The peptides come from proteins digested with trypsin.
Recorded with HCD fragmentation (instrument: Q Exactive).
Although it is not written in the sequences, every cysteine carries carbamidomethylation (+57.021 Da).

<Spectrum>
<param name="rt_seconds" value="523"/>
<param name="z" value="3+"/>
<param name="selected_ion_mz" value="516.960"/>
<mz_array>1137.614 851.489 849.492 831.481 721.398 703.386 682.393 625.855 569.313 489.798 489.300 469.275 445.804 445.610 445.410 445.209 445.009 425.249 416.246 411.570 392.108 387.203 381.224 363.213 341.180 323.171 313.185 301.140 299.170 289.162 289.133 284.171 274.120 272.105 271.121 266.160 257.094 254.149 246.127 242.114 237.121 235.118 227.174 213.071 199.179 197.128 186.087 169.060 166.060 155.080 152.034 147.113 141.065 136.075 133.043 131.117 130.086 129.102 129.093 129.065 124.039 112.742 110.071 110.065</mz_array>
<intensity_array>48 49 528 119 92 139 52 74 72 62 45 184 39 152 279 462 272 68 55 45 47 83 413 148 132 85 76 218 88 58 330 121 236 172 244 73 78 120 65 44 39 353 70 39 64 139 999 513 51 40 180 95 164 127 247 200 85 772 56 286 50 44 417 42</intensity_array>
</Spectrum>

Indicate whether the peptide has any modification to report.
No modification to report.

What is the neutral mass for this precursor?
Applying (m/z − 1.00728) × 3 yields 1547.858 Da.

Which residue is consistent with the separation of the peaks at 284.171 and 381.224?
Peak-to-peak difference 97.053; matches proline (P), residue mass 97.053.

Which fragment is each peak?
  147.113 y1
  284.171 y2
  381.224 y3
  849.492 y8
  425.249 y8++
  489.300 y9++
  1137.614 y10
  569.313 y10++
  625.855 y11++
  682.393 y12++
  186.087 b2
  299.170 b3
  129.102 y1-H2O
  130.086 y1-NH3
  266.160 y2-H2O
  363.213 y3-H2O
  831.481 y8-H2O
  416.246 y8-H2O++
  169.060 b2-NH3
  242.114 int. PGS
  341.180 int. PGSV
  387.203 int. ILC
  469.275 int. PGSVK
  110.071 Imm-H
  133.043 Imm-C(cam)

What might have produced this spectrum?
GQILCKPGSVKPHK
Estimated probability: 0.99

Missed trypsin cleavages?
No.

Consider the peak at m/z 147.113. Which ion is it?
m/z 147.113, ion y1, the last residue (K), charge 1+.

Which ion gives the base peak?
That's b2 at m/z 186.087, in other words the first 2 residues (GQ), charge 1+.

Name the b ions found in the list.
b2 and b3.